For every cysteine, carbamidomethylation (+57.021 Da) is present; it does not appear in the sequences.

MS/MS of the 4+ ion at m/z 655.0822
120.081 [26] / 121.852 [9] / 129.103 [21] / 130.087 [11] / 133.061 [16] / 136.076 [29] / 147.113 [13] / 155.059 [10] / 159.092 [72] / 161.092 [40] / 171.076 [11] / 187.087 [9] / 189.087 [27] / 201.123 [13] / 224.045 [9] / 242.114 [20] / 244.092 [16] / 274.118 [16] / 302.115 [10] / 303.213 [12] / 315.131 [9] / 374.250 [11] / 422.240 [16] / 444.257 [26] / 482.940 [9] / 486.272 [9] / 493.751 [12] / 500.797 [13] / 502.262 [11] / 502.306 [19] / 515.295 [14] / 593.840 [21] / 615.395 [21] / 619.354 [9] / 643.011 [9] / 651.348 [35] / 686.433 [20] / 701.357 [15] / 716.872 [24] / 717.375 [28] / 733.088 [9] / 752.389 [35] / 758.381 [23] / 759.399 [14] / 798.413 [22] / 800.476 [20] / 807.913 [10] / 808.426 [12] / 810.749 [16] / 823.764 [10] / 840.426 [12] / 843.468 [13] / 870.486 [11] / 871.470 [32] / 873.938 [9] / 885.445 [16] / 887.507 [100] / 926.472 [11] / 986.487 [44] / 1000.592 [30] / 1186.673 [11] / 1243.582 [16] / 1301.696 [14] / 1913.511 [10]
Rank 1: TSAVRGEGLDQAMDWLSNALQARK (99%)
Modified residues: none
Calculated mass: 2616.3078 Da
Mass error: -3.1 ppm
Explained intensity: 74%
Cleavages seen: 19 of 23
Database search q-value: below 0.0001
Source protein: ADP-ribosylation factor-like protein 1 (LOC113507306, A0A7E5WZT9)
Protein positions: 157-180
Peak labels: y1 (147.113) | y2 (303.213) | y3 (374.250) | y4 (502.306) | y5 (615.395) | y6 (686.433) | y7 (800.476) | y8 (887.507) | y8++ (444.257) | y9 (1000.592) | y9++ (500.797) | y10 (1186.673) | y10++ (593.840) | y11 (1301.696) | y11++ (651.348) | y12++ (716.872) | y13++ (752.389) | y15++ (873.938) | b2 (189.087) | b5 (515.295) | b7 (701.357) | b8 (758.381) | b9 (871.470) | b10 (986.487) | b10++ (493.751) | y1-H2O (129.103) | y1-NH3 (130.087) | y8-NH3 (870.486) | y14-NH3++ (807.913) | b2-H2O (171.076) | b3-H2O (242.114) | a2 (161.092) | a9 (843.468) | int LS (201.123) | int DQ (244.092) | int DW-CO (274.118) | int DW (302.115) | int DQA (315.131) | imm W (159.092) | y12++ isotope (717.375)

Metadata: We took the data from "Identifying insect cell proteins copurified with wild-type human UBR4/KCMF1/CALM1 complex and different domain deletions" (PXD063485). The sample is from Trichoplusia ni. Peptides were produced with trypsin as the protease. Run on Orbitrap Exploris 480, fragmented with HCD.